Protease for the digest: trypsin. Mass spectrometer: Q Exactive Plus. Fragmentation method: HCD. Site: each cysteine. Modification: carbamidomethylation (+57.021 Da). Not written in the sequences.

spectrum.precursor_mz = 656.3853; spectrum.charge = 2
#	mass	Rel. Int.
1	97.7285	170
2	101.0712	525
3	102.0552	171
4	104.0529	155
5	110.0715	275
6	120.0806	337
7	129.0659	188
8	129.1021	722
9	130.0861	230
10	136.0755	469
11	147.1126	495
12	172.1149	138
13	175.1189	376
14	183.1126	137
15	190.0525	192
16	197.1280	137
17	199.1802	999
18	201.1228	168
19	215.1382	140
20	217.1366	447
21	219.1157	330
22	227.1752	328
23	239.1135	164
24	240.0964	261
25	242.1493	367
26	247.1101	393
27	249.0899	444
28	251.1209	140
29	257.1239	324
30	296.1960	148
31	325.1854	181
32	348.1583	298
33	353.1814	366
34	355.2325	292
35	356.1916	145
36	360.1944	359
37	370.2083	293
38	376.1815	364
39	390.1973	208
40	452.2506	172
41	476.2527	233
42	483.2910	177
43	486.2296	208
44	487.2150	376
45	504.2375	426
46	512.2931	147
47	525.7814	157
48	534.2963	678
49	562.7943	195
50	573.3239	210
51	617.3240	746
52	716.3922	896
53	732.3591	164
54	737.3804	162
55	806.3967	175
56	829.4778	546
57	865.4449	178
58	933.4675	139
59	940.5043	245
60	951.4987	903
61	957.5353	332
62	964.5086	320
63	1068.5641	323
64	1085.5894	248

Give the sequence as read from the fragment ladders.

The precursor ion (m/z 656.3853, charge 2+) has a neutral mass of 1310.756 Da.

y ions: C-terminus first, starting mass water plus a proton (19.018):
y1 147.1126: +128.0948 = K
y3 376.1815: +229.0689 = possibly D + N (order not shown)
y4 504.2375: +128.0560 = Q
y5 617.3240: +113.0865 = L/I
y6 716.3922: +99.0682 = V
y7 829.4778: +113.0856 = L/I
y8 957.5353: +128.0575 = Q
y9 1085.5894: +128.0541 = Q
End of the y ladder to MH+: 226.17 = maybe L/I + L/I

Starting from a proton (1.007), the b series reads from the N-terminus:
b2 227.1752: +226.1679 = maybe L/I + L/I
b3 355.2325: +128.0573 = Q
b4 483.2910: +128.0585 = Q

So far the sequence reads [gap 226.1679]QQLVLQ[gap 229.0689]K, with masses in place of the unread parts. Mass does not tell L from I, so L stands for either.

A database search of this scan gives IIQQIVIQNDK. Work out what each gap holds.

II weighs 226.168, for the gap of 226.1679.
ND weighs 229.070, for the gap of 229.0689.
Its calculated mass is 1310.756 Da, and the precursor gives 1310.756.

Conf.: confident, 99%
Ions assigned: 101.0712 (immonium Q), 129.1021 (y1-H2O), 130.0861 (y1-NH3), 147.1126 (y1), 199.1802 (a2), 227.1752 (b2), 355.2325 (b3), 356.1916 (int IQN), 370.2083 (int IQQ), 376.1815 (y3), 483.2910 (b4), 486.2296 (y4-H2O), 487.2150 (y4-NH3), 504.2375 (y4), 534.2963 (y9-H2O++), 617.3240 (y5), 716.3922 (y6), 829.4778 (y7), 940.5043 (y8-NH3), 957.5353 (y8), 1068.5641 (y9-NH3), 1085.5894 (y9)